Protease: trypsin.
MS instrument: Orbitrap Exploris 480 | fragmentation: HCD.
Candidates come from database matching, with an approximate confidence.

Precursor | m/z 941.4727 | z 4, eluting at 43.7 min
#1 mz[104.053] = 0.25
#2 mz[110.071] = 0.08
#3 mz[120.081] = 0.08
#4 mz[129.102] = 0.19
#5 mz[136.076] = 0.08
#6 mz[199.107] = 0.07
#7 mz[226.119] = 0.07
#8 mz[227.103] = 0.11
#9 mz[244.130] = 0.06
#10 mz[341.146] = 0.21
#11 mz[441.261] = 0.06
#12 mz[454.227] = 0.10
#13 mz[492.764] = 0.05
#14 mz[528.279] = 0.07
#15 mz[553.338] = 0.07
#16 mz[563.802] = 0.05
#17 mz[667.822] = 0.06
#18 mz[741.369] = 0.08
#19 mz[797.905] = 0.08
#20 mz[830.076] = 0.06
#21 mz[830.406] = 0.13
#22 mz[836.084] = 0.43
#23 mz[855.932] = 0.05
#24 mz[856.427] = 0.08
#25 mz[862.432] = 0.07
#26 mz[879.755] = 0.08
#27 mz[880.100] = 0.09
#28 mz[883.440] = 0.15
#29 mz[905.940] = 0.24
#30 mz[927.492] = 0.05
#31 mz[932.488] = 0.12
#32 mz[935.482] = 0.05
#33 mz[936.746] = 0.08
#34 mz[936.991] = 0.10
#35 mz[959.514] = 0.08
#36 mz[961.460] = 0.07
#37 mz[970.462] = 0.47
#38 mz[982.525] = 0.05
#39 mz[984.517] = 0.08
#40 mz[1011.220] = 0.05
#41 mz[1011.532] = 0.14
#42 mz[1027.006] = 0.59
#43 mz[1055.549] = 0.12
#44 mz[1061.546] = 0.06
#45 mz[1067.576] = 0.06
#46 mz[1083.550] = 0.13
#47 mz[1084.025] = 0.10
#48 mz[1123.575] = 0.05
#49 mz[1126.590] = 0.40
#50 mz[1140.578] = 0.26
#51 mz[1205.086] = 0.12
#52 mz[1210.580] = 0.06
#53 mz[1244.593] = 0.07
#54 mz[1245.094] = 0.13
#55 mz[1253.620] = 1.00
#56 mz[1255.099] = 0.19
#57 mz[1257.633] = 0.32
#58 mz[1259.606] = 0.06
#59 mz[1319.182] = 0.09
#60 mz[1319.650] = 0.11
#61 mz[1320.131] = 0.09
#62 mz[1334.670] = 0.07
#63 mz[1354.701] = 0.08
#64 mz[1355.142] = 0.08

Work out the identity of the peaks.
ion	m/z
y23 2+	1253.62
y19 2+	1027.01
y18 2+	970.46
y23 3+	836.08
b11	1126.59
b12	1257.63
y11	1140.58
imm. M	104.05
y17 2+	905.94
int PEN	341.15
y9	883.44
y10	1011.53
y23-NH3 2+	1245.09
y20 2+	1083.55
b10	1055.55
y22 2+	1205.09
b2-NH3	227.10
y15 2+	797.91
y14 2+	741.37
b9	984.52
b13	1354.70
imm. F	120.08
y32 4+	856.43
y24 3+	879.76
imm. H	110.07
b10 2+	528.28
y13	1334.67
y27 3+	961.46
y23-H2O 2+	1244.59
b5	553.34
b2-H2O	226.12
y16 2+	862.43
y12-H2O	1259.61
b2	244.13
y13 2+	667.82
b8 2+	441.26
b16 2+	855.93
b9 2+	492.76
b11 2+	563.80

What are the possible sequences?
DKPLVTLNCAAMPENLLESELFGHEKGSFTGATSR (prob. 0.98)